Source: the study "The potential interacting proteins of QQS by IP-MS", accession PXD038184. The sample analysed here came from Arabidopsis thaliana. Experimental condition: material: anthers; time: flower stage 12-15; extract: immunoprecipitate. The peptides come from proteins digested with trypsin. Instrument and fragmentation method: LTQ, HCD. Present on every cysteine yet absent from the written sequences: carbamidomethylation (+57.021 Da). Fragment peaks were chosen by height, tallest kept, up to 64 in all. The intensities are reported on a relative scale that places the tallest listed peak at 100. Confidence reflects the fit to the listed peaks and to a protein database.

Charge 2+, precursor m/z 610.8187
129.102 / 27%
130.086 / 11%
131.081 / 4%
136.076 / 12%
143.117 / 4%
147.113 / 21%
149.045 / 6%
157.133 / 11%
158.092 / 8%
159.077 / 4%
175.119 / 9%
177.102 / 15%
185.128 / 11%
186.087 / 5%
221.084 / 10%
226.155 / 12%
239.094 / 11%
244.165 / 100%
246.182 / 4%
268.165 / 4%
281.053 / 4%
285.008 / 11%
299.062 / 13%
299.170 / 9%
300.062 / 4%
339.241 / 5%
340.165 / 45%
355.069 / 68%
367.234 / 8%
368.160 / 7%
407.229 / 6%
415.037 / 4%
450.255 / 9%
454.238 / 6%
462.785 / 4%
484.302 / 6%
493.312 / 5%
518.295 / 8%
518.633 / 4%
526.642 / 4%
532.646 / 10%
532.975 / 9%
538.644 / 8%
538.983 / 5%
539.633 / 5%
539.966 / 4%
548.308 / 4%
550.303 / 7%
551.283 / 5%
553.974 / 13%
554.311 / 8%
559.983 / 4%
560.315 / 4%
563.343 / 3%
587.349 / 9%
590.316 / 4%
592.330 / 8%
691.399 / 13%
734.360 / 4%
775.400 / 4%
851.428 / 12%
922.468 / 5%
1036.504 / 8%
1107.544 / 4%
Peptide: LANACGAITTTK (70%); IANACGAITTTK (25%)
Neutral mass: 1219.623 Da
Peak labels (top candidate): 129.102 [y1-H2O], 147.113 [y1], 691.399 [y7], 851.428 [y8], 130.086 [y1-NH3], 157.133 [a2], 185.128 [b2], 450.255 [y4], 299.170 [b3], 1036.504 [y10], 922.468 [y9], 1107.544 [y11], 563.343 [y5]